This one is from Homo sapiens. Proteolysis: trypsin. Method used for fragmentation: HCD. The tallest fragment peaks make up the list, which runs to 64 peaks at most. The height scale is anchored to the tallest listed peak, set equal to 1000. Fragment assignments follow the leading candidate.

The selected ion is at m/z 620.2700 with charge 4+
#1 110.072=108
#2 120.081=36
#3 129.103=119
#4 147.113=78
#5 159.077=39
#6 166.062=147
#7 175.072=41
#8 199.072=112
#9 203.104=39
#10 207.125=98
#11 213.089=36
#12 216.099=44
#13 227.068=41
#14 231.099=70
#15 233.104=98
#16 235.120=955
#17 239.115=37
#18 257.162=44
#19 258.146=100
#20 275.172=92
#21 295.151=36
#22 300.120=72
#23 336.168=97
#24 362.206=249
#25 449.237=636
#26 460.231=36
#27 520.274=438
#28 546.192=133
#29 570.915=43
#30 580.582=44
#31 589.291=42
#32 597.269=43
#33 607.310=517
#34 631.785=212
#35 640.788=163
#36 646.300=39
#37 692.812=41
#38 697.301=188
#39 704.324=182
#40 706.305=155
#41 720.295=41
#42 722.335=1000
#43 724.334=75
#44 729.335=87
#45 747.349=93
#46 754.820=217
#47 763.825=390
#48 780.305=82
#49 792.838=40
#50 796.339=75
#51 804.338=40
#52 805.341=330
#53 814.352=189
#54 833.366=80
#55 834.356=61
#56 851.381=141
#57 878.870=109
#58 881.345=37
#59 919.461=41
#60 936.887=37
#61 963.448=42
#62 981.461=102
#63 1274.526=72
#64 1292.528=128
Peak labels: [(147.11, "y1"), (275.17, "y2"), (362.21, "y3"), (449.24, "y4"), (520.27, "y5"), (607.31, "y6"), (722.34, "y7"), (851.38, "y8"), (235.12, "b2"), (336.17, "b3"), (646.30, "b5"), (747.35, "b6"), (981.46, "b8"), (597.27, "b10^2"), (640.79, "b11^2"), (706.31, "b12^2"), (763.83, "b13^2"), (814.35, "b14^2"), (878.87, "b15^2"), (129.10, "y1-H2O"), (257.16, "y2-H2O"), (258.15, "y2-NH3"), (589.29, "y6-H2O"), (295.15, "y6-H2O^2"), (704.32, "y7-H2O"), (833.37, "y8-H2O"), (834.36, "y8-NH3"), (729.34, "b6-H2O"), (963.45, "b8-H2O"), (631.79, "b11-H2O^2"), (697.30, "b12-H2O^2"), (754.82, "b13-H2O^2"), (805.34, "b14-H2O^2"), (207.13, "a2"), (159.08, "internal SA"), (175.07, "internal SS"), (203.10, "internal TE-CO"), (213.09, "internal PD"), (216.10, "internal SQ"), (231.10, "internal TE"), (239.12, "internal HT"), (300.12, "internal PDS"), (546.19, "internal PDSMD"), (110.07, "imm H"), (120.08, "imm F")]
ID: PHTYFTPHPDSMDTEDSASSQK
How sure: 0.99
Other contenders: none found
PTMs: none
Formula: C105H152N28O40S
From protein: Centrosomal protein of 72 kDa (CEP72, Q9P209)
Order taken from the database: P1-H2, Y4-F5, P7-H8, P9-D10